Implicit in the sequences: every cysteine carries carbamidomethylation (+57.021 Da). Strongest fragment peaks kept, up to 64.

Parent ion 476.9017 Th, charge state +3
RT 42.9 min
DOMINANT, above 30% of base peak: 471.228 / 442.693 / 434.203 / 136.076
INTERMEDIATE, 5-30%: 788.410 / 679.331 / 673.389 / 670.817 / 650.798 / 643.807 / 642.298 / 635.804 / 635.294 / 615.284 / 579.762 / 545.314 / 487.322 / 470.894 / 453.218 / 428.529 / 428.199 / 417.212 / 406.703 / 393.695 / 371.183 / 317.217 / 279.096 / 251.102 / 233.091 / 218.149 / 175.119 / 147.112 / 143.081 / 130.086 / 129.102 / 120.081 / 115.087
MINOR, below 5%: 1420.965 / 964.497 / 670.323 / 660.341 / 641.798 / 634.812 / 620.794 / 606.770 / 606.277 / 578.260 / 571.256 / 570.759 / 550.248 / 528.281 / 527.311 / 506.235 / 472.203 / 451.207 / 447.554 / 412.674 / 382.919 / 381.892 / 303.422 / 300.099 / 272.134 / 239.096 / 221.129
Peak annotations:
| m/z | ion |
|---|---|
| 136.076 | immonium Y |
| 471.228 | parent-NH3^3+ |
| 545.314 | y4 |
| 470.894 | parent-H2O^3+ |
| 129.102 | y1-H2O |
| 643.807 | y10^2+ |
| 115.087 | a2 |
| 679.331 | y11^2+ |
| 147.112 | y1 |
| 635.294 | y10-NH3^2+ |
| 453.218 | y11^3+ |
| 670.817 | y11-NH3^2+ |
| 130.086 | y1-NH3 |
| 143.081 | b2 |
| 670.323 | y11-H2O^2+ |
| 634.812 | y10-H2O^2+ |
| 528.281 | y4-NH3 |
| 641.798 | b11^2+ |
| 578.260 | y9-H2O^2+ |
Top hit: AAIQYAIDQNRK + a calcium ion in place of two protons (+37.947 Da) (site open) [long shot]
Observed mass: 1427.683 Da

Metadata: This sample is of Bacillus atrophaeus ATCC 9372 origin. Conditions of this sample: strain: ATCC 9372; material: spores; extract: SDS-PAGE single band, trypsin digest. The peptides result from digestion with trypsin. Measurements were performed with Q Exactive HF as the instrument.